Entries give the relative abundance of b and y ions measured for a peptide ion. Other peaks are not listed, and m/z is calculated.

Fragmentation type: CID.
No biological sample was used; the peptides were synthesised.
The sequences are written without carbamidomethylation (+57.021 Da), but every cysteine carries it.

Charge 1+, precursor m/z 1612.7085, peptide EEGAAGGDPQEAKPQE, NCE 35
501.267/2 (y4)
572.231/3 (b7)
687.258/2 (b8)
701.346/2 (y6)
912.369/2 (b10)
926.458/100 (y8)
1041.485/7 (y9)
1098.506/2 (y10)
1112.449/13 (b12)
1155.528/3 (y11)
1226.565/3 (y12)
1240.544/13 (b13)
1297.602/1 (y13)
1354.623/14 (y14)
1465.655/5 (b15)
1483.666/5 (y15)

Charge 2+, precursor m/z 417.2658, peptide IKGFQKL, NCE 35
132.102/3 (y1)
242.186/20 (b2)
260.197/6 (y2)
351.719/16 (b6++)
360.724/52 (y6++)
388.255/2 (y3)
535.324/3 (y4)
574.335/7 (b5)
592.345/100 (y5)
702.430/13 (b6)
720.440/11 (y6)

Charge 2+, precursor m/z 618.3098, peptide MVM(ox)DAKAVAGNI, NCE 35
231.116/10 (b2)
246.145/8 (y2)
303.166/18 (y3)
372.224/2 (y8++)
374.203/34 (y4)
378.152/11 (b3)
429.738/5 (y9++)
431.712/2 (b8++)
467.230/6 (b9++)
473.272/8 (y5)
493.179/13 (b4)
495.741/4 (b10++)
503.255/42 (y10++)
544.309/79 (y6)
552.762/57 (b11++)
564.216/26 (b5)
672.404/16 (y7)
692.311/8 (b6)
743.441/13 (y8)
763.348/17 (b7)
858.468/24 (y9)
862.416/100 (b8)
933.453/45 (b9)
990.475/16 (b10)
1005.503/39 (y10)
1104.518/6 (b11)

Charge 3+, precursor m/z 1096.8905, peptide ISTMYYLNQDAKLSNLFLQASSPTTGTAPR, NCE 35
343.209/4 (y3)
400.717/1 (y8++)
433.212/2 (b4)
444.257/2 (y4)
487.749/3 (y10++)
501.278/10 (y5)
523.267/5 (y11++)
596.275/3 (b5)
602.326/5 (y6)
643.839/6 (y13++)
703.373/9 (y7)
714.845/4 (b12++)
717.373/8 (y14++)
759.338/12 (b6)
771.387/6 (b13++)
773.915/7 (y15++)
800.426/89 (y8)
814.903/4 (b14++)
830.936/7 (y16++)
872.422/16 (b7)
874.452/8 (y17++)
887.458/100 (y9)
928.467/16 (b16++)
930.994/6 (y18++)
974.490/67 (y10)
986.465/8 (b8)
1002.001/18 (b17++)
1030.560/16 (y20++)
1045.527/54 (y11)
1058.543/50 (b18++)
1088.074/14 (y21++)
1114.524/8 (b9)
1122.572/23 (b19++)
1152.103/9 (y22++)
1158.091/64 (b20++)
1173.586/26 (y12)
1201.607/58 (b21++)
1209.125/20 (y23++)
1229.551/9 (b10)
1245.123/32 (b22++)
1265.667/23 (y24++)
1286.670/19 (y13)
1293.649/2 (b23++)
1300.588/19 (b11)
1344.173/4 (b24++)
1347.198/15 (y25++)
1394.697/19 (b25++)
1423.208/9 (b26++)
1428.683/16 (b12)
1433.738/17 (y14)
1473.731/21 (b27++)
1494.250/3 (y27++)
1509.250/17 (b28++)
1541.767/6 (b13)
1544.774/5 (y28++)
1546.822/5 (y15)
1557.776/6 (b29++)
1588.290/1 (y29++)
1628.799/3 (b14)
1660.865/3 (y16)
1742.842/4 (b15)
1747.897/2 (y17)
1855.926/6 (b16)

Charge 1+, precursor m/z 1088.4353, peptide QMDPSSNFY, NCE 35
443.193/2 (y3)
530.225/2 (y4)
559.218/3 (b5)
646.250/6 (b6)
714.309/100 (y6)
760.293/22 (b7)
829.336/33 (y7)
907.361/78 (b8)

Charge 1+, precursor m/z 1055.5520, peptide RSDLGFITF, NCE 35
359.167/100 (b3)
472.251/17 (b4)
529.273/9 (b5)
676.341/35 (b6)
789.425/37 (b7)
812.419/6 (y7)
890.473/90 (b8)

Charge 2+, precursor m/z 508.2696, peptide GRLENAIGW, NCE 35
205.097/17 (y1)
262.119/65 (y2)
375.203/9 (y3)
377.714/2 (b7++)
406.225/2 (b8++)
446.240/3 (y4)
456.257/3 (b4)
560.283/2 (y5)
570.299/3 (b5)
641.337/12 (b6)
754.421/100 (b7)
811.442/28 (b8)